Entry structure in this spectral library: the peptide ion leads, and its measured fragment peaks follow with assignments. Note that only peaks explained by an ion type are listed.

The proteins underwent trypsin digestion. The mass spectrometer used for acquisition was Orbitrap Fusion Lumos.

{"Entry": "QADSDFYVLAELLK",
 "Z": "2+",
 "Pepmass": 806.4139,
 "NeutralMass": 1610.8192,
 "moz": [136.0755, 147.1123, 172.1072, 183.0759, 260.1966, 298.1030, 314.1718, 350.1366, 373.2810, 499.1774, 500.1627, 573.3571, 686.4425, 785.5146, 797.4062, 809.3077, 908.3831, 948.5709, 1095.6482, 1412.7281],
 "h": [999, 650, 411, 332, 313, 535, 257, 247, 348, 299, 549, 305, 423, 529, 386, 252, 247, 522, 330, 312],
 "ann": ["Y immonium", "y1", "a2", "b2-NH3", "y2", "b3-NH3", "internal LAE", "internal SDF", "y3", "b5-H2O", "b5-NH3", "y5", "y6", "y7", "precursor-H2O^2", "b7-H2O", "b8-H2O", "y8", "y9", "y12"]}
Est. probability: 0.99